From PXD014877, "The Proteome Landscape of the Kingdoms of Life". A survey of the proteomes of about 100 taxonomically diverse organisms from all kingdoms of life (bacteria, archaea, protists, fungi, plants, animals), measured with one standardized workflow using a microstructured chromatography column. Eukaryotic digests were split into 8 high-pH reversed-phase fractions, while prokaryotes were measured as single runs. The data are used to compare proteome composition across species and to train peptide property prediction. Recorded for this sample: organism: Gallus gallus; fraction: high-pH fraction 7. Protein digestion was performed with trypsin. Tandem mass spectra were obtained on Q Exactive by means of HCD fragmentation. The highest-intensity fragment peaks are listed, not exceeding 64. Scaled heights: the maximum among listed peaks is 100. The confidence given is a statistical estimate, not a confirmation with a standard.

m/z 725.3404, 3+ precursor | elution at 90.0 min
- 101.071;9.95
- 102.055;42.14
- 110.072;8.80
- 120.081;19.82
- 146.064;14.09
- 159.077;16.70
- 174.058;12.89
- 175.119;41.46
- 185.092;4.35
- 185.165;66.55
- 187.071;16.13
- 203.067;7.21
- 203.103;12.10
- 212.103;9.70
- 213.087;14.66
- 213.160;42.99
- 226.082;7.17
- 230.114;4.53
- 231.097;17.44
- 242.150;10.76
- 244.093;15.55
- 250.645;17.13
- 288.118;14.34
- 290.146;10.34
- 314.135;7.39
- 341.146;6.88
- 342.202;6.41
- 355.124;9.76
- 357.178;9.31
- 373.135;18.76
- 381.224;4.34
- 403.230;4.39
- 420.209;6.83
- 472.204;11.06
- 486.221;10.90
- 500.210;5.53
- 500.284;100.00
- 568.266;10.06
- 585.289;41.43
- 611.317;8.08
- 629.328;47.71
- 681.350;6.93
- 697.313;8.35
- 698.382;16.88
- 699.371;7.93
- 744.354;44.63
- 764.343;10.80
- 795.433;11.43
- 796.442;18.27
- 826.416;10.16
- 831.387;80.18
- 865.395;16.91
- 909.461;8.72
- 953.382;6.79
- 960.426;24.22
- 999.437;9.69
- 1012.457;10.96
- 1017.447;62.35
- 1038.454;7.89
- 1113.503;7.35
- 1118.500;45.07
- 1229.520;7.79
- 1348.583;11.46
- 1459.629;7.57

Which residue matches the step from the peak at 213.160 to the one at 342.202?
For a gap of 129.042, the match is glutamate (E), with residue mass 129.043.

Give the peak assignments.
175.119 [y1 +R], 290.146 [y2 +D], 403.230 [y3 +L], 500.284 [y4 +P], 250.645 [y4 2+], 629.328 [y5 +E], 744.354 [y6 +D], 831.387 [y7 +S], 960.426 [y8 +E], 1017.447 [y9 +G], 1118.500 [y10 +T], 1348.583 [y12 +TE], 213.160 [b2 +IV], 342.202 [b3 +E], 585.289 [b5 +NE], 611.317 [y5-H2O], 472.204 [y8-NH3 2+], 999.437 [y9-H2O], 1229.520 [y11-H2O], 1459.629 [y13-NH3], 568.266 [b5-NH3], 681.350 [b6-NH3], 909.461 [b8-H2O], 185.165 [a2], 159.077 [int. TG], 187.071 [int. GE], 203.067 [int. SD], 203.103 [int. TE-CO], 212.103 [int. QT-H2O], 213.087 [int. TE-H2O], 226.082 [int. EN-H2O], 230.114 [int. QT], 231.097 [int. TE], 242.150 [int. IQ], 244.093 [int. EN], 288.118 [int. ETG], 355.124 [int. ENE-H2O], 357.178 [int. NEI], 373.135 [int. ENE], 486.221 [int. ENEI], 101.071 [Imm-Q], 102.055 [Imm-E]

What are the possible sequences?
{"IVENEIQTETGESDEPLDR": "99%"}

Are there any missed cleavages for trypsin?
None present.